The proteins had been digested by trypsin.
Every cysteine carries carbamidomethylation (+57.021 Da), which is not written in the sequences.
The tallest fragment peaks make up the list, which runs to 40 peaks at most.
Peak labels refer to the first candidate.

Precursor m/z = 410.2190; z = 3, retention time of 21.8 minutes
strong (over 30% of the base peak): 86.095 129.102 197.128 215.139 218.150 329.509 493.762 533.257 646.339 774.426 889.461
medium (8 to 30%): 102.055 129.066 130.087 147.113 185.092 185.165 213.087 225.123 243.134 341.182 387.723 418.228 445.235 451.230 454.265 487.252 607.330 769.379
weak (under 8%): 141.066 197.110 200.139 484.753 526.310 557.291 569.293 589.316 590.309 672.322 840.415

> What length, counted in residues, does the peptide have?
It has 11 residues.

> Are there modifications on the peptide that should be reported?
Nope.

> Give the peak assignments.
147.113 y1 +K; 218.150 y2 +A; 418.228 y4 +AE; 533.257 y5 +D; 646.339 y6 +L; 387.723 y7^2 +K; 889.461 y8 +D; 445.235 y8^2; 493.762 y9^2 +P; 329.509 y9^3; 243.134 b2 +EL; 129.102 y1-H2O; 130.087 y1-NH3; 200.139 y2-H2O; 484.753 y9-H2O^2; 225.123 b2-H2O; 102.055 a1; 215.139 a2; 185.092 int. PD-CO; 213.087 int. PD; 341.182 int. PDK; 454.265 int. LPDK; 569.293 int. PDKLD; 86.095 Imm-L/I

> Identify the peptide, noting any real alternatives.
- ELPDKLDAEAK	almost certain